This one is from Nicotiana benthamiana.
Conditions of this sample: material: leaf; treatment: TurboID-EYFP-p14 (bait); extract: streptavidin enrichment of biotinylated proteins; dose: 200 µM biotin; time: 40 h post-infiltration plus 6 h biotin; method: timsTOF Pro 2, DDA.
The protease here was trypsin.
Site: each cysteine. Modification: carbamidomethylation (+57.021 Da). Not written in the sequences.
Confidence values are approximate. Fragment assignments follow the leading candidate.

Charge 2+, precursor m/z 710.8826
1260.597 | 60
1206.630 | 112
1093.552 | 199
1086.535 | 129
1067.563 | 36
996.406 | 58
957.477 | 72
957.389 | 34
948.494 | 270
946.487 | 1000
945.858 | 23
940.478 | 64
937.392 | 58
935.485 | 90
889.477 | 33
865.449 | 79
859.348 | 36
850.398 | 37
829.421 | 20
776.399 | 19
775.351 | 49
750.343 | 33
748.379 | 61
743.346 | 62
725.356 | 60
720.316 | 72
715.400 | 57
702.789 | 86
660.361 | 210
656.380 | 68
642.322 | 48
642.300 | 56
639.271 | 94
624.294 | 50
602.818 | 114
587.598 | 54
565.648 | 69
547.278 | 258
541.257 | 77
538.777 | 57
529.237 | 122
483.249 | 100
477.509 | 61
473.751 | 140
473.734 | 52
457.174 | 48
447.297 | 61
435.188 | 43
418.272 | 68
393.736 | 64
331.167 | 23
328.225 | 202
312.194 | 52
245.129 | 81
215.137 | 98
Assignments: 418.27 y4, 748.38 y8, 473.75 y10++, 1093.55 y11, 547.28 y11++, 1206.63 y12, 660.36 y13++, 215.14 b2, 328.23 b3, 889.48 b8, 946.49 b9, 538.78 y11-NH3++, 245.13 FP internal
ID: TLLFPTSEGGLTGK (0.99)
Modifications: none; Monoisotopic mass: 1419.7609 Da; Explained intensity: 48%; Bond coverage: 8 of 13; Termini: one end was not made by the enzyme